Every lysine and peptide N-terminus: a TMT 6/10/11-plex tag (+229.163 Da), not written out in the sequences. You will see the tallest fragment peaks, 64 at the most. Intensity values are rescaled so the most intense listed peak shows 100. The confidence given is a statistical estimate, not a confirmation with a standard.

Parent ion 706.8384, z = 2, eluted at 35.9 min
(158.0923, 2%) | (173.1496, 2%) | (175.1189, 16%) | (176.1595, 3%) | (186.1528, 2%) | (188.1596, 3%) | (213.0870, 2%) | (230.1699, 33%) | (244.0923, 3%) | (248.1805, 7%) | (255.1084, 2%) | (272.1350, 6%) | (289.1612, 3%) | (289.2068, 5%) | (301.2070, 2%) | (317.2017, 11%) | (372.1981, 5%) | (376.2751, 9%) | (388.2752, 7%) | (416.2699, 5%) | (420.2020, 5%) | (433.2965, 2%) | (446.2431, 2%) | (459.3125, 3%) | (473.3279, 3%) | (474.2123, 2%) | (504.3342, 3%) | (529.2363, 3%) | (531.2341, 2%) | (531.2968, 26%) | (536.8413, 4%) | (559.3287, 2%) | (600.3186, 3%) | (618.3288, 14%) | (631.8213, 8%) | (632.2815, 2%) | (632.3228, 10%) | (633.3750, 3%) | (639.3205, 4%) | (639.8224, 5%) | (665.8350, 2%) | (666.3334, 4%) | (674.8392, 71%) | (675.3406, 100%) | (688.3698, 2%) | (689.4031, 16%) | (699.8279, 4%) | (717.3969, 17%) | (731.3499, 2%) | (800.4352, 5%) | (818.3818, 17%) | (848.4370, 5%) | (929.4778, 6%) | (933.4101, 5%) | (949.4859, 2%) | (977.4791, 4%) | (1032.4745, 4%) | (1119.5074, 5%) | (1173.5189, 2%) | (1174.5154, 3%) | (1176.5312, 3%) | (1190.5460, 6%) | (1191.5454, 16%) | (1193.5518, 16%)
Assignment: SVDSVMEM[Oxidation]NR [0.60]; SVDSVM[Oxidation]EMNR [0.40]
The fragments leave the site open.
Protein: Disks large 1 tumor suppressor protein (dlg1, P31007)
Residues: 900-909
Matched peaks for the leading candidate:
precursor-CH4SO^2 13C 675.34
precursor-CH4SO^2 674.84
tag ion 230.17
b3 531.30
y7-CH4SO 818.38
b5 717.40
y1 175.12
a5 689.40
b4 618.33
b1 317.20
a2 388.28
y2-NH3 272.14
a1 289.21
b2 416.27
b6 848.44
y8-CH4SO 933.41
y3-CH4SO 372.20
y9-CH4SO 1032.47
b7 977.48
b4-H2O 600.32
y2 289.16
y1-NH3 158.09
a7 949.49
y6-CH4SO 731.35
y5-CH4SO 632.28

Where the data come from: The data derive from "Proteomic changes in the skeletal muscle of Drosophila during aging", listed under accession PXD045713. The sample is from Drosophila melanogaster. Sample details: run type: fraction series; strain: w1118; material: thorax (skeletal muscle), male; mixed conditions: age 1 week and 8 weeks; fraction: 12. Protease used: trypsin. Precursors were fragmented using HCD; instrument: Orbitrap Fusion.